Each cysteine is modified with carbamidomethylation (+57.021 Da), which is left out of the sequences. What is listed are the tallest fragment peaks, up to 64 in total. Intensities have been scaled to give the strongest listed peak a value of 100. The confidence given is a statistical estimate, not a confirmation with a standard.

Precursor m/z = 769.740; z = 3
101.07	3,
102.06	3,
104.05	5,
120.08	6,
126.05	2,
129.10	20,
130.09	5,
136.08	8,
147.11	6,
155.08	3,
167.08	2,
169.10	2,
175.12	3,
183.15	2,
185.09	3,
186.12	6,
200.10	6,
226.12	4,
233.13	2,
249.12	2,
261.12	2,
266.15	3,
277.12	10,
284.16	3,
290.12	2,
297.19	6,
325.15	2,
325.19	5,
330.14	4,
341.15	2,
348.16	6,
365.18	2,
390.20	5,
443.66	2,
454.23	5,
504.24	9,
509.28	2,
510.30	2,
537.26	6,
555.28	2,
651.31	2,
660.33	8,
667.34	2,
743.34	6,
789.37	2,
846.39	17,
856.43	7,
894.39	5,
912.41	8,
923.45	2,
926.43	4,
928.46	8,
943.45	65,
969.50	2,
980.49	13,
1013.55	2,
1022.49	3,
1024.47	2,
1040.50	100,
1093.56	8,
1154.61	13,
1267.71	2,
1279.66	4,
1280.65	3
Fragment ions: {"y1": 147.11, "y4": 390.20, "y5": 504.24, "y7": 660.33, "y8": 789.37, "y9": 846.39, "y10": 943.45, "y11": 1040.50, "b2": 186.12, "b6": 510.30, "b10": 928.46, "b12": 1154.61, "b13": 1267.71, "y1-H2O": 129.10, "y1-NH3": 130.09, "y10-NH3": 926.43, "y11-H2O": 1022.49, "b2-NH3": 169.10, "b3-NH3": 266.15, "int. PG": 155.08, "int. PAG": 226.12, "int. TGM": 290.12, "int. KPA": 297.19, "int. PAGV": 325.19, "int. PGEG": 341.15, "int. PAGVE": 454.23, "int. PPGEGV": 537.26, "int. PAGVET": 555.28, "imm(E)": 102.06, "imm(M)": 104.05}
Proposed sequence: GKPAGVETGMLILPPGEGVNGGEK
Probability: 99%
Runners-up: nothing close
Chemical formula: C100H167N27O33S; Monoisotopic mass: 2306.1940 Da; Intensity explained: 70%; Bond coverage: 12 of 23; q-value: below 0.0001; Neutral mass: 2306.198 Da

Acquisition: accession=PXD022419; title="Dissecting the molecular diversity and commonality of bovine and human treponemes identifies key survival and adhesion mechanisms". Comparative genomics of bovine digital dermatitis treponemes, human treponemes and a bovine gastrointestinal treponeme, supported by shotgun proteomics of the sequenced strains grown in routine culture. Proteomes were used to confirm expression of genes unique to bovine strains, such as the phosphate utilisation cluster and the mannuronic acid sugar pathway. The sample: material: cell pellet. The sample was digested using trypsin. Run on Q Exactive.